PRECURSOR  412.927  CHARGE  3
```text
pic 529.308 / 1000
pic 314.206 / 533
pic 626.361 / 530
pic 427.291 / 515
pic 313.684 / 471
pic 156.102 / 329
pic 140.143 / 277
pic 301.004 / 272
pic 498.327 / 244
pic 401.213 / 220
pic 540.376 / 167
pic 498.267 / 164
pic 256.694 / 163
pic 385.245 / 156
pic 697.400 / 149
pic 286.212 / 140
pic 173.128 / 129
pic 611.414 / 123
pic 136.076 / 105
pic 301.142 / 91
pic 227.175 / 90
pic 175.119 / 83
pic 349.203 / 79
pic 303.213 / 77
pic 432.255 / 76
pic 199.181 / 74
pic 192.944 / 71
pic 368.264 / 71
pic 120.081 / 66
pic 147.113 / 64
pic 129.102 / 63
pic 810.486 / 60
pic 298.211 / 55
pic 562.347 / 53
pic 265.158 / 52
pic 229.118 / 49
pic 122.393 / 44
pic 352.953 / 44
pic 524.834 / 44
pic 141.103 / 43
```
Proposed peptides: {"IK[+72.0211]IIAPPERK": 0.90}
Modified residues: lactylation on K2
Backbone bonds with an ion: 9 of 9
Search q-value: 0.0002
Precursor neutral mass: 1235.759 Da
Residues whose order the peaks leave open: none
Ions assigned: 529.308 [y4] | 314.206 [b2] | 626.361 [y5] | 427.291 [b3] | 313.684 [y5^2] | 498.327 [K[+72.0211]IIA internal] | 540.376 [b4] | 697.400 [y6] | 286.212 [a2] | 611.414 [b5] | 227.175 [II internal] | 349.203 [y6^2] | 303.213 [y2] | 432.255 [y3] | 199.181 [II-CO internal] | 147.113 [y1] | 129.102 [y1-H2O] | 810.486 [y7] | 298.211 [IIA internal] | 562.347 [y9^2] | 265.158 [y4^2]

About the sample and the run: Sample species: Frankliniella sp. BIOUG14947-G11. Recorded for this sample: material: whole insect; extract: anti-lactyllysine immunoaffinity enrichment. Protein cleavage by trypsin. Precursors were fragmented using HCD; instrument: Q Exactive HF.